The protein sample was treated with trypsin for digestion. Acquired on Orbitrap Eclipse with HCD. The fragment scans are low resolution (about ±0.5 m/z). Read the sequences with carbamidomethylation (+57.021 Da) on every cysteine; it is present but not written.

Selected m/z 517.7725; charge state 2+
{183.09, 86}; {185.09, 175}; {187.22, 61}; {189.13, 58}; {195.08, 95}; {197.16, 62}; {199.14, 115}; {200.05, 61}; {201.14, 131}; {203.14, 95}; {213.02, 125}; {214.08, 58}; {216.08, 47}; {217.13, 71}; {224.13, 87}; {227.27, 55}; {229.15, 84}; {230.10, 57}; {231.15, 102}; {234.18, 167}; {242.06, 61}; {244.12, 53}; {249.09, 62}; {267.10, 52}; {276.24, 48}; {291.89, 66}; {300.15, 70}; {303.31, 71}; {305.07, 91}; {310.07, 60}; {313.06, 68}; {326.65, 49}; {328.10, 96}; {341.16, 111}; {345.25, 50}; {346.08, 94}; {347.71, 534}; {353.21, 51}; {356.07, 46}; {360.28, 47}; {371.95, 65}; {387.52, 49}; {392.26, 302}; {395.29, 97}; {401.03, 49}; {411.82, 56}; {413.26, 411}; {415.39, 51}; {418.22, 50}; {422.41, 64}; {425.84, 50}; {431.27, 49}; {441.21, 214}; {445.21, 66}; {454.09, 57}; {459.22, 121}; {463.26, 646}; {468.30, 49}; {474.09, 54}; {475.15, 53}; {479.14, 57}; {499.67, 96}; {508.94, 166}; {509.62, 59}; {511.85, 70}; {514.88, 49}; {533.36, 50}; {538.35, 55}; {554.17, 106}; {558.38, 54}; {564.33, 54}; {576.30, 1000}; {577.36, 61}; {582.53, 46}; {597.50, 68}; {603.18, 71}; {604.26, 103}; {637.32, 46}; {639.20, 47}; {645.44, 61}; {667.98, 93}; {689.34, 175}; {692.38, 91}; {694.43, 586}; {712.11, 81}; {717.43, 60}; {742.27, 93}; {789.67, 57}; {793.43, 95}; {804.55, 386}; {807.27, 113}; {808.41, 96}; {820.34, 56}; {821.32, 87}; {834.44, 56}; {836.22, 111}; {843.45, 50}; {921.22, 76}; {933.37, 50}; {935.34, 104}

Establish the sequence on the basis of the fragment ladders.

At charge 2+, a precursor m/z of 517.7725 gives a neutral mass of 1033.530 Da.

y ladder, starting at 19.018 for water plus a proton, read from the C-terminus:
y2 234.18: +215.16 = a gap (could be K/Q + S, or N + T, in either order)
y3 305.07: +70.89 = A
y4 392.26: +87.19 = S
y5 463.26: +71.00 = A
y6 576.30: +113.04 = L/I
y7 689.34: +113.04 = L/I
y8 804.55: +115.21 = D
From the last y ion up to MH+: 229.99 = a gap (could be D + D, or E + T, or M + V, in either order)

b series, reading in from the N-terminus, initial value a proton (1.007):
b2 231.15: +230.14 = a gap (could be D + D, or E + T, or M + V, in either order)
b3 346.08: +114.93 = D
b4 459.22: +113.14 = L/I

What the steps support is {230.14}DLLASA{215.16}; they leave the rest open. Each L may be isoleucine.

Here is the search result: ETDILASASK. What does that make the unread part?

Gap 230.14 -> ET (230.090)
Gap 215.16 -> SK (215.127)
Its calculated mass is 1033.529 Da, and the precursor gives 1033.530.

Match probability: 99%
Fragment assignments: 576.30 is y6 | 463.26 is y5 | 804.55 is y8 | 392.26 is y4 | 441.21 is b4-18 | 689.34 is y7 | 234.18 is y2 | 508.94 is precursor-18^2 | 213.02 is b2-18 | 459.22 is b4 | 231.15 is b2 | 328.10 is b3-18 | 203.14 is a2 | 346.08 is b3 | 305.07 is y3 | 217.13 is y2-17 | 577.36 is y6 iso1 | 558.38 is y6-18 | 431.27 is a4